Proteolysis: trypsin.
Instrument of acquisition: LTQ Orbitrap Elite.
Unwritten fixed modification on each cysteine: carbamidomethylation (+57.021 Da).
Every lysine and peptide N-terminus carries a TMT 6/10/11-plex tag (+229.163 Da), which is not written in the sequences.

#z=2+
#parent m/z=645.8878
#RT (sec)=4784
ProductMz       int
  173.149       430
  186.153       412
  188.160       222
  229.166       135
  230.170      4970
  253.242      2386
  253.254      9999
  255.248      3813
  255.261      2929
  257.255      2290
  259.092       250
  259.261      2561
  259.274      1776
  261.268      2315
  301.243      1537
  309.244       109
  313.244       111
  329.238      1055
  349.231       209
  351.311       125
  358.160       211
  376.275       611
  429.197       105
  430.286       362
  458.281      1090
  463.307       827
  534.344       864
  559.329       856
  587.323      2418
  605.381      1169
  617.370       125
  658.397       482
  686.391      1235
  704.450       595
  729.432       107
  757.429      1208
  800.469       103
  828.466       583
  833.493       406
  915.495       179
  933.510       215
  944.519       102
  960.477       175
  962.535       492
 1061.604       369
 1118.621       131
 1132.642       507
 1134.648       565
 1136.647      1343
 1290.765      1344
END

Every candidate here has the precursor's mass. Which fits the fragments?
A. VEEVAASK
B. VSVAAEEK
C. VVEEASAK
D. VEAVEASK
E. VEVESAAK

VEEVAASK, candidate A.

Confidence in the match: very strong, 99%
Interpreted peaks: 230.170 = whole tag | 301.243 = a1+ | 329.238 = b1+ | 358.160 = int EEV | 376.275 = y1+ | 429.197 = int EEVA | 430.286 = a2+ | 458.281 = b2+ | 463.307 = y2+ | 534.344 = y3+ | 559.329 = a3+ | 587.323 = b3+ | 605.381 = y4+ | 658.397 = a4+ | 686.391 = b4+ | 704.450 = y5+ | 729.432 = a5+ | 757.429 = b5+ | 800.469 = a6+ | 828.466 = b6+ | 833.493 = y6+ | 915.495 = b7+ | 944.519 = y7-H2O+ | 962.535 = y7+ | 1290.765 = parent+